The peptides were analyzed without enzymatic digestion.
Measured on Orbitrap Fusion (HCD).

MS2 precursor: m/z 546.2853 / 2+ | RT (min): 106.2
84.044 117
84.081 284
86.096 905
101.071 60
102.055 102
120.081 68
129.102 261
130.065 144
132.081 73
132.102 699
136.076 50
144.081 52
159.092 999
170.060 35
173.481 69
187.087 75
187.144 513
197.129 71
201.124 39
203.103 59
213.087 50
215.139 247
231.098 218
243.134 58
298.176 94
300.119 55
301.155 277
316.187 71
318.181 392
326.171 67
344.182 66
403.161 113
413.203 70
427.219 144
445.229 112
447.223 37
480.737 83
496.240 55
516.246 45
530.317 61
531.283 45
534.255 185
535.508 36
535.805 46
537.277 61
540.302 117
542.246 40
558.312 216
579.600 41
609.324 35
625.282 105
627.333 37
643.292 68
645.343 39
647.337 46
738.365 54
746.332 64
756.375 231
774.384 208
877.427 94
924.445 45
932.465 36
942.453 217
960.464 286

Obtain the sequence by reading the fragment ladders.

Taking the precursor at m/z 546.2853 with its charge of 2+, we get a neutral mass of 1090.556 Da.

y ladder, starting at 19.018 for water plus a proton, read from the C-terminus:
y1 132.102: +113.084 = L/I
y2 318.181: +186.079 = W
y3 447.223: +129.042 = E
y4 534.255: +87.032 = S
y5 647.337: +113.082 = L/I
y7 877.427: +230.090 = a gap, perhaps E + T, or M + V
Last y ion to MH+: 214.14 = a gap, perhaps L/I + T

Stepping through the b ions from the N-terminus, beginning from a proton (1.007):
b2 215.139: +214.132 = a gap, perhaps L/I + T
b3 316.187: +101.048 = T
b4 445.229: +129.042 = E
b5 558.312: +113.083 = L/I
b6 645.343: +87.031 = S
b7 774.384: +129.041 = E
b8 960.464: +186.080 = W
Whole peptide (MH+, less water) minus the last b ion: 113.09 = L/I

From these steps alone: [gap 214.132]TELSEWL. Leu and Ile weigh the same, so both are written L.

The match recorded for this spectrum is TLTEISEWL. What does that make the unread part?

TL weighs 214.132, for the gap of 214.132.
Whole peptide: calculated 1090.555 Da, measured 1090.556.

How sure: 99%
Matched peaks:
84.044	imm E-H2O
86.096	imm L/I
102.055	imm E
132.102	y1
159.092	imm W
187.144	a2
197.129	b2-H2O
201.124	IS internal
203.103	TE-CO internal
213.087	TE-H2O internal
215.139	b2
231.098	TE internal
243.134	EI internal
298.176	b3-H2O
316.187	b3
318.181	y2
326.171	LTE-H2O internal
344.182	LTE internal
403.161	SEW internal
427.219	b4-H2O
445.229	b4
447.223	y3
516.246	y4-H2O
530.317	a5
534.255	y4
537.277	parent-H2O^2
540.302	b5-H2O
558.312	b5
627.333	b6-H2O
645.343	b6
647.337	y5
756.375	b7-H2O
774.384	b7
877.427	y7
932.465	a8
942.453	b8-H2O
960.464	b8